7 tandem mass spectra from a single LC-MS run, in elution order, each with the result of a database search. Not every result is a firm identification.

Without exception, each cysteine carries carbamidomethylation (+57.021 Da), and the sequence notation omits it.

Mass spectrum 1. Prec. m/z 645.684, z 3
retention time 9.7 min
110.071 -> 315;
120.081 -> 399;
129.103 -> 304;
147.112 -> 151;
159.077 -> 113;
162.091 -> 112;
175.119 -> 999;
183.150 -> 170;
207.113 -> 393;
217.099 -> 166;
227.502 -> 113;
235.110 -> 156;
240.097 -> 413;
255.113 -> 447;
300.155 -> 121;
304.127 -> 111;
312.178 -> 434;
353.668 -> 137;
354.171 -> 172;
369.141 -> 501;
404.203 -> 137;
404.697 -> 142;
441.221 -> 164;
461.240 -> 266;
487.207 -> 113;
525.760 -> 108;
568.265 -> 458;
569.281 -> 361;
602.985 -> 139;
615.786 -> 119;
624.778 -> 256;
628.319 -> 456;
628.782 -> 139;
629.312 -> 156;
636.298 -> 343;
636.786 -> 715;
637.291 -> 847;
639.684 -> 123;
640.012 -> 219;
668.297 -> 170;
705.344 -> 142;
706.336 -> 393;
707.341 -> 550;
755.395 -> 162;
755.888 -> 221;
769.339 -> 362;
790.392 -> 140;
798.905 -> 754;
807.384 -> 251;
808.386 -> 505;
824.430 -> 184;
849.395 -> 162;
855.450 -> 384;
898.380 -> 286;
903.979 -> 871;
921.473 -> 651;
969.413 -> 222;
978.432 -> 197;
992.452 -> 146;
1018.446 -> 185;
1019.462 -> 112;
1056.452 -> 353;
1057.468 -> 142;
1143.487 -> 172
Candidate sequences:
* KPLSSSSAAPQ[+0.9840]RPITTHR (80%)
* another sequence or form (20%)
Peak annotations:
- 110.07: imm H
- 175.12: y1
- 207.11: y3^2
- 312.18: y2
- 602.99: y17^3
- 639.68: prec-H2O^3
- 640.01: prec-NH3^3
- 755.40: y14^2
- 790.39: y15-NH3^2
- 798.91: y15^2
- 855.45: y16^2
- 903.98: y17^2

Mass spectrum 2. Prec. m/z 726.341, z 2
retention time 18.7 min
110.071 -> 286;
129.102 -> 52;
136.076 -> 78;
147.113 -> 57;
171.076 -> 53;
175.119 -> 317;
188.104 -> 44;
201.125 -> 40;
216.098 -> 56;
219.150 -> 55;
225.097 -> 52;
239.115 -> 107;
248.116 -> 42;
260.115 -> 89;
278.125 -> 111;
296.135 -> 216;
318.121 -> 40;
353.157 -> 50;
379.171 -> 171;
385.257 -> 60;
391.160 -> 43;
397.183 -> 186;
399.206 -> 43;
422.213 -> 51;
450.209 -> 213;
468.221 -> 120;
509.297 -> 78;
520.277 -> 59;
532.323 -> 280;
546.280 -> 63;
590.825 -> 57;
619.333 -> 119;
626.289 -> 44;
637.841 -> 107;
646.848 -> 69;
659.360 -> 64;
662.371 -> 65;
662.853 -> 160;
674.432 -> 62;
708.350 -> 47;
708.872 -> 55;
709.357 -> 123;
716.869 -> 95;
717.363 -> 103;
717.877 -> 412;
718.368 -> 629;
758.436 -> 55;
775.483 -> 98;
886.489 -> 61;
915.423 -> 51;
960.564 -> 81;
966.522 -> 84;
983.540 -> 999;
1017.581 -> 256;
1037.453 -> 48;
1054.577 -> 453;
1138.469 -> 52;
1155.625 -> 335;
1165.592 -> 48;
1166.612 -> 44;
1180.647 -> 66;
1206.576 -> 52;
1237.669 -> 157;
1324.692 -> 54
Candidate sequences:
* VTLTHEEEACLK and a sodium ion in place of a proton (+21.982 Da), position not fixed by the fragments (40%)
* another sequence or form (60%)
Peak annotations:
- 110.07: imm H
- 129.10: y1-H2O
- 147.11: y1
- 201.13: b2
- 626.29: y10^2

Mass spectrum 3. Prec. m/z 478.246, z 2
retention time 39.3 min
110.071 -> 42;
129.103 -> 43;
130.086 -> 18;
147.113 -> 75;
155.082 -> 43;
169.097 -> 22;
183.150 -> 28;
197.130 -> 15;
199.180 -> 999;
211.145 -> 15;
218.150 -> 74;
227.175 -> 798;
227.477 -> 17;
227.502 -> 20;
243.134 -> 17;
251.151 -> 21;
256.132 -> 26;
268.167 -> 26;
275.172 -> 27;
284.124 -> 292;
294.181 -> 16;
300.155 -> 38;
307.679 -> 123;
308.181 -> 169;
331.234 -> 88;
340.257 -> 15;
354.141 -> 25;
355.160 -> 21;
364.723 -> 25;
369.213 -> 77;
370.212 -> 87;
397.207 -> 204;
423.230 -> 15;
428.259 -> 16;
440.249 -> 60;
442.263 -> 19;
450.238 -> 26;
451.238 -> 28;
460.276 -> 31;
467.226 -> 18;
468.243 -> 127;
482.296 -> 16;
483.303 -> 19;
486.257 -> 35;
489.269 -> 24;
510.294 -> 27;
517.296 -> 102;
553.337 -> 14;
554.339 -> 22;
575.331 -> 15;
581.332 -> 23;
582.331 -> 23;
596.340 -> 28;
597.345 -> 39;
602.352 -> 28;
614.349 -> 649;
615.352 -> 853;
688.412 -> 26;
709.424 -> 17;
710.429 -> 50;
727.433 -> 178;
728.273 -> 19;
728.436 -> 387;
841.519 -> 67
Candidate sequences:
* SEHLVDGAK (75%)
* another sequence or form (25%)
Peak annotations:
- 110.07: imm H
- 129.10: y1-H2O
- 130.09: y1-NH3
- 147.11: y1
- 218.15: y2
- 275.17: y3
- 354.14: b3
- 370.21: y7^2
- 467.23: b4
- 489.27: y5
- 602.35: y6

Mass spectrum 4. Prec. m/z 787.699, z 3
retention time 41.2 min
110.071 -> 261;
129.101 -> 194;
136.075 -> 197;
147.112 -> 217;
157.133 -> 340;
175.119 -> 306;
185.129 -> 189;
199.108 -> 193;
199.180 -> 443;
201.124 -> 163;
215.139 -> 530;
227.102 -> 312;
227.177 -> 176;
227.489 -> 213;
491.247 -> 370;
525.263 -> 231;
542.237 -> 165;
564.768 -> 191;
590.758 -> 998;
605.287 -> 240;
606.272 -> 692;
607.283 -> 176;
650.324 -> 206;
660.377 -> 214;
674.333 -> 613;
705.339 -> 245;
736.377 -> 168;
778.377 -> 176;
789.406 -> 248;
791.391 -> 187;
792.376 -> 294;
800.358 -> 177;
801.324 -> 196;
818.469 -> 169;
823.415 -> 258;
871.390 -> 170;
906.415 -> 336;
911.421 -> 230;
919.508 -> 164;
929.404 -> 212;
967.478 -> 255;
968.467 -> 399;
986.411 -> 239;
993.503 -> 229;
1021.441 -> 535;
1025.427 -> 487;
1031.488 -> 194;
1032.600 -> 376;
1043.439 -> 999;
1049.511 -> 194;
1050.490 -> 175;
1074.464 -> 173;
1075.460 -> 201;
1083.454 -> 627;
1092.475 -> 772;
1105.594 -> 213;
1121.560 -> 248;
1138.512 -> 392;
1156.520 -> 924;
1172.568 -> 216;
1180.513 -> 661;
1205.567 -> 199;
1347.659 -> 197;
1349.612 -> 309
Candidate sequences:
* ELTDGHFENILADNSVN[+0.9840]DQTK (95%)
Chemical formula: C99H153N27O40
Calculated monoisotopic mass: 2360.0768 Da
Protein: Serpin B5 (SERPINB5, A0A3Q1NF64)
Order taken from the database: E1-F7, D18-T20
Peak annotations:
- 110.07: imm H
- 129.10: y1-H2O
- 147.11: y1
- 215.14: a2
- 491.25: y4
- 606.27: y5
- 705.34: y6
- 792.38: y7
- 800.36: b7
- 906.42: y8
- 929.40: b8
- 1021.44: y9
- 1025.43: b9-H2O
- 1043.44: b9
- 1074.46: y10-H2O
- 1075.46: y10-NH3
- 1092.48: y10
- 1138.51: b10-H2O
- 1156.52: b10
- 1205.57: y11

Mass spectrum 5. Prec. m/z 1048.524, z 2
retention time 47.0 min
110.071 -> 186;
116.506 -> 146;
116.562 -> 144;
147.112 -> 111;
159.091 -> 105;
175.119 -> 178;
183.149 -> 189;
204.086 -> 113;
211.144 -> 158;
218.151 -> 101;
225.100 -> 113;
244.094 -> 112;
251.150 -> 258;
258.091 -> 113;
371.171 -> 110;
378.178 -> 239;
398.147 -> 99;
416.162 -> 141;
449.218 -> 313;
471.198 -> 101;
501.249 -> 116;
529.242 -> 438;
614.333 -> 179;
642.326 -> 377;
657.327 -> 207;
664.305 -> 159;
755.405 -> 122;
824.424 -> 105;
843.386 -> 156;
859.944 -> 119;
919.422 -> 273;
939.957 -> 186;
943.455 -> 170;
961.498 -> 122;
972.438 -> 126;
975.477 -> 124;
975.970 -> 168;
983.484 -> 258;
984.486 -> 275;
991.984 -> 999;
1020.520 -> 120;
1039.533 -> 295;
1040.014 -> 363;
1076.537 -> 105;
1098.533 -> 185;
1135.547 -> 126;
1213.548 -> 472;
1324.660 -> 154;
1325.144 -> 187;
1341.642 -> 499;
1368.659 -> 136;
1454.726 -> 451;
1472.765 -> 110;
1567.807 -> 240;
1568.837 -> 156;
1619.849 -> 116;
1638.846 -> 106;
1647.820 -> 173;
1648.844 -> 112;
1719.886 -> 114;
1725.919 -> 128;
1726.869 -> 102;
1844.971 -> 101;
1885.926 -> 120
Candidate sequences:
* IPCSALLKDDITQAVACAK with a sodium ion in place of a proton (+21.982 Da) (unlocalised) (90%)
Peak annotations:
- 147.11: y1
- 183.15: a2
- 211.14: b2
- 218.15: y2
- 258.09: PC internal
- 371.17: b3
- 378.18: y3
- 416.16: PCSA internal
- 449.22: y4
- 501.25: a5
- 529.24: b5
- 614.33: a6
- 642.33: b6
- 755.41: b7
- 824.42: b15^2
- 859.94: b16^2
- 939.96: b17^2
- 943.46: y17^2
- 961.50: y9
- 975.48: b18^2
- 983.48: y18-NH3^2
- 991.98: y18^2
- 1039.53: prec-H2O^2
- 1040.01: prec-NH3^2
- 1098.53: y10
- 1135.55: b10
- 1213.55: y11
- 1341.64: y12
- 1454.73: y13
- 1567.81: y14
- 1619.85: a15
- 1638.85: y15
- 1647.82: b15
- 1885.93: y17

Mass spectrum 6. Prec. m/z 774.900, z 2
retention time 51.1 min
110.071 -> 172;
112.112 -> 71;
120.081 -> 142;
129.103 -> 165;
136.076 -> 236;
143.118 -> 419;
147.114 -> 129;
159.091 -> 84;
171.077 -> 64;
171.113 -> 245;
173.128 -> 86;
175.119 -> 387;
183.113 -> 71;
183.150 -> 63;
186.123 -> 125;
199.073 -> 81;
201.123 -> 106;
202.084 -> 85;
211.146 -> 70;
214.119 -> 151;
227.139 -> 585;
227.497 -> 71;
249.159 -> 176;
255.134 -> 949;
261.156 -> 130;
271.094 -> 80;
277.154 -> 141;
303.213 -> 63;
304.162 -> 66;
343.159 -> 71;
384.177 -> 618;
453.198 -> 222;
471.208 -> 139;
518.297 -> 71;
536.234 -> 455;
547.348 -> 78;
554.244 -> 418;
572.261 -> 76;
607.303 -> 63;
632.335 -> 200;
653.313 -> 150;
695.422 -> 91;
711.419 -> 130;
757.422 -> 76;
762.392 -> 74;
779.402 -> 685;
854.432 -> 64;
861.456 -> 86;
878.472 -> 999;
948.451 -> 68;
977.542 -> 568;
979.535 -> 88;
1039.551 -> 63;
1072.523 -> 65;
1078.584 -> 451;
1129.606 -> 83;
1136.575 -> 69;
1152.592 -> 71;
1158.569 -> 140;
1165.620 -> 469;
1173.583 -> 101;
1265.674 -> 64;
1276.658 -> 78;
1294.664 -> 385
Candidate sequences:
* [+26.0157]-LDESTVVFNTLER (90%)
Calculated monoisotopic mass: 1547.7831 Da
Order taken from the database: L1-D2, T10-L11
Peak annotations:
- 112.11: a1
- 120.08: imm F
- 173.13: TV-CO internal
- 175.12: y1
- 183.11: TV-H2O internal
- 201.12: TV internal
- 227.14: a2
- 255.13: b2
- 304.16: y2
- 384.18: b3
- 453.20: b4-H2O
- 471.21: b4
- 518.30: y4
- 554.24: b5-H2O
- 572.26: b5
- 632.34: y5
- 653.31: b6-H2O
- 779.40: y6
- 878.47: y7
- 977.54: y8
- 1078.58: y9
- 1165.62: y10
- 1276.66: y11-H2O
- 1294.66: y11

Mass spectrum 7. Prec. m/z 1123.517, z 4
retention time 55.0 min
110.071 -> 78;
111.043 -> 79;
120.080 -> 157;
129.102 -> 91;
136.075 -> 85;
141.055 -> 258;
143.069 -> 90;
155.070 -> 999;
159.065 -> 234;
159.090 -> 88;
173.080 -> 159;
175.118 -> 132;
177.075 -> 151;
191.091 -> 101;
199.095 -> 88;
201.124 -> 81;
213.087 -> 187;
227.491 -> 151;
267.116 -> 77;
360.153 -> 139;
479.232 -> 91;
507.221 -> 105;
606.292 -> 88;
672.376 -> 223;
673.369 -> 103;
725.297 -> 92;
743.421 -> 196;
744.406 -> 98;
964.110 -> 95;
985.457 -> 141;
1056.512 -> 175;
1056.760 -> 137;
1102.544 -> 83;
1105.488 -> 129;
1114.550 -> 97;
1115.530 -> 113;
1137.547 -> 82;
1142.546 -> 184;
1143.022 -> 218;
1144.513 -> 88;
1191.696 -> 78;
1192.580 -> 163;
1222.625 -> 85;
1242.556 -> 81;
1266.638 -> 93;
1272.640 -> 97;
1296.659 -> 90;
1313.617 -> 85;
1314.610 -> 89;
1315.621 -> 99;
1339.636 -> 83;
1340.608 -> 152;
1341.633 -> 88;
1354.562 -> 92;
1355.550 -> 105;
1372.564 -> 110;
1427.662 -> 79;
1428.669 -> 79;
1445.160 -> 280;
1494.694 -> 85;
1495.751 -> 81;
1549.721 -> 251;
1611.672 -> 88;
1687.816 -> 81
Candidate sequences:
* YMADMIAGN[+0.9840]GYTTIVPDFFVGQEPWHPSGDWSTFPEWLK (50%)
* YMADMIAGNGYTTIVPDFFVGQEPWHPSGDWSTFPEWLK via the M+1 peak (10%)
* another sequence or form (40%)
The extra dalton could be deamidation or an isotope peak.
Peak annotations under the best match:
- 110.07: imm H
- 120.08: imm F
- 129.10: y1-H2O
- 136.08: imm Y
- 159.09: imm W
- 267.12: a2
- 360.15: PDF internal
- 507.22: PDFF internal
- 606.29: PDFFV internal
- 672.38: y5
- 725.30: b6
- 985.46: y16^2
- 1105.49: y18-NH3^2
- 1372.56: b13-H2O
- 1445.16: y24^2
- 1494.69: y25^2
- 1549.72: y13

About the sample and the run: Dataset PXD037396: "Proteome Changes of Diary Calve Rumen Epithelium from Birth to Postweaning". The sample material stems from Bos taurus. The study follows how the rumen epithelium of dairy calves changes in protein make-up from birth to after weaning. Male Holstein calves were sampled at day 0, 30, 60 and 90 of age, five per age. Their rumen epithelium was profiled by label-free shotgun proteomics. Digestion: trypsin. Acquired on Q Exactive HF with HCD.